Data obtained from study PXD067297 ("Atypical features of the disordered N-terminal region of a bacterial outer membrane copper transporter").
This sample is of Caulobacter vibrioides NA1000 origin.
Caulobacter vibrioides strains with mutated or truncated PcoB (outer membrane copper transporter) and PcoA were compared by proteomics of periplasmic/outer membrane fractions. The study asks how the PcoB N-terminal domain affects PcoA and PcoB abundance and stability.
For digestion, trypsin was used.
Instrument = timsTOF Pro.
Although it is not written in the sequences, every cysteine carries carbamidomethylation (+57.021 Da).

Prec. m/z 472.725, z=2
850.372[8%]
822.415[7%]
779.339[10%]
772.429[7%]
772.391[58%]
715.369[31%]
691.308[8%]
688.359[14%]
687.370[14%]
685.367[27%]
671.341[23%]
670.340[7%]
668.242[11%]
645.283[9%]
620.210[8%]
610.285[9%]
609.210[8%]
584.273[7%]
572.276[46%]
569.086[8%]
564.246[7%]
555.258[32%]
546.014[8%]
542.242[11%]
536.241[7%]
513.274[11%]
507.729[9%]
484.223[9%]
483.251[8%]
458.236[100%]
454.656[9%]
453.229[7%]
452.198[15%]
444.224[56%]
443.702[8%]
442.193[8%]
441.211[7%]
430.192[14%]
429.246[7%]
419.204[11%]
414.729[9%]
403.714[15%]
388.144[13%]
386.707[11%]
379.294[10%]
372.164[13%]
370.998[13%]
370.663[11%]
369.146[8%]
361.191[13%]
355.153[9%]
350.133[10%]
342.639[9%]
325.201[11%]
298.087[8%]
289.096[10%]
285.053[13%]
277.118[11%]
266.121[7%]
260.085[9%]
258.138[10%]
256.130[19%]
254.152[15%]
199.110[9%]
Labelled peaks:
260.085: b3
388.144: b4
441.211: y4-NH3
458.236: y4
584.273: b6
685.367: y6
Top hit: SGDQVPARD
Reliability: 95%
Other possibilities: n/a
Modified residues: none; Calculated mass: 943.4359 Da; Intensity explained: 17%; Backbone bonds with an ion: 4 of 8; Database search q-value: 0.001; Species: Caulobacter vibrioides; Neutral mass: 943.435 Da; Order not fixed by the main ion series: S1-D3, A7-D9